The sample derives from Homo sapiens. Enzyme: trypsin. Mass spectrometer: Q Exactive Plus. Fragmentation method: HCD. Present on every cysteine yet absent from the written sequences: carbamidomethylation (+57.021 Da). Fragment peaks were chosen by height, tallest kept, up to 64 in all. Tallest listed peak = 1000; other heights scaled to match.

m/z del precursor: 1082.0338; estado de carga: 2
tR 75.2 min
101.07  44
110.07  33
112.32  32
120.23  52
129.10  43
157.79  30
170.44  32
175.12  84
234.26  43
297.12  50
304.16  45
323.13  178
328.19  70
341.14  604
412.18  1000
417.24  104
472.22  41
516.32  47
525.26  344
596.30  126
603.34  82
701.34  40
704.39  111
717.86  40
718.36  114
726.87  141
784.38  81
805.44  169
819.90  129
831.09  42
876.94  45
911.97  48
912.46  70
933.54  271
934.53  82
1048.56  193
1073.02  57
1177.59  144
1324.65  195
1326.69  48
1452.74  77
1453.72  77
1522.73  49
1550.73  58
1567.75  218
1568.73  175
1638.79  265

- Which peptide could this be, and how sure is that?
  (-17.03)-QTQALADQFEDKTTSVLER [very strong]

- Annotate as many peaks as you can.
  m/z 175.12: y1 +R
m/z 304.16: y2 +E
m/z 417.24: y3 +L
m/z 516.32: y4 +V
m/z 603.34: y5 +S
m/z 704.39: y6 +T
m/z 805.44: y7 +T
m/z 933.54: y8 +K
m/z 1048.56: y9 +D
m/z 1177.59: y10 +E
m/z 1324.65: y11 +F
m/z 1452.74: y12 +Q
m/z 726.87: y12(2+)
m/z 1567.75: y13 +D
m/z 784.38: y13(2+)
m/z 1638.79: y14 +A
m/z 819.90: y14(2+)
m/z 911.97: y16(2+) +AL
m/z 341.14: b3 +(-17.03)-QTQ
m/z 412.18: b4 +A
m/z 525.26: b5 +L
m/z 596.30: b6 +A
m/z 717.86: y12-18(2+)
m/z 718.36: y12-17(2+)
m/z 1550.73: y13-17
m/z 323.13: b3-18
m/z 1073.02: precursor-18(2+)
m/z 101.07: Q immonium